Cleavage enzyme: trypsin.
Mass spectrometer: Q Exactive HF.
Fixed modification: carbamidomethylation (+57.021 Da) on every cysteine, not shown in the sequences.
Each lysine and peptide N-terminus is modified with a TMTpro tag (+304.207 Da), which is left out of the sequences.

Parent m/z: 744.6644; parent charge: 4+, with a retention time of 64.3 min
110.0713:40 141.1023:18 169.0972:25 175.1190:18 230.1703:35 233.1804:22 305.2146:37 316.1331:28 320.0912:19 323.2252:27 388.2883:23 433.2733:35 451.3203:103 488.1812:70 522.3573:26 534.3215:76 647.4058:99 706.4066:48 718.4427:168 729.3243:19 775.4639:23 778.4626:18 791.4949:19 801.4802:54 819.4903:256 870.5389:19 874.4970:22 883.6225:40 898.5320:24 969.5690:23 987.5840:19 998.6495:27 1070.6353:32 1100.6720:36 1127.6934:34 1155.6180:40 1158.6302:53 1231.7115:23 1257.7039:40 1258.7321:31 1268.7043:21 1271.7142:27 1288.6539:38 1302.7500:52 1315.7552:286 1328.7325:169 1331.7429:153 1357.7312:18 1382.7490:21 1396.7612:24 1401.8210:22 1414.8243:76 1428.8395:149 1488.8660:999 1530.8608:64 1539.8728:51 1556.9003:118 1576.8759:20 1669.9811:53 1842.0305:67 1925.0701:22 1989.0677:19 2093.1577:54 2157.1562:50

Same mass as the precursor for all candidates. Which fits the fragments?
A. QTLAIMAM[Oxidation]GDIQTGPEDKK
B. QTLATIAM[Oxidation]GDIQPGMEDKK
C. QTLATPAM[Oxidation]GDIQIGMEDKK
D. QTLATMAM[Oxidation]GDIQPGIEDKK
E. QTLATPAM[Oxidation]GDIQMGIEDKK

Answer: C
Looking at matched b and y ions, we get 8 for A, 12 for B, 18 for C, 10 for D and 16 for E.

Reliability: very high
Assignments: 451.3203 = y1; 883.6225 = y2; 998.6495 = y3; 1127.6934 = y4; 1258.7321 = y5; 1315.7552 = y6; 1428.8395 = y7; 1556.9003 = y8; 1669.9811 = y9; 1842.0305 = y11; 1989.0677 = y12; 2157.1562 = y14; 433.2733 = b1; 534.3215 = b2; 647.4058 = b3; 718.4427 = b4; 819.4903 = b5; 987.5840 = b7; 706.4066 = y7-NH3^2+; 1539.8728 = y8-NH3; 1925.0701 = y12-CH4SO; 2093.1577 = y14-CH4SO; 801.4802 = b5-H2O; 898.5320 = b6-H2O; 969.5690 = b7-H2O; 1288.6539 = b10-H2O; 791.4949 = a5; 141.1023 = internal PA-CO; 169.0972 = internal PA; 316.1331 = internal PAM[Oxidation]; 320.0912 = internal M[Oxidation]GD; 488.1812 = internal PAM[Oxidation]GD; 305.2146 = intact tag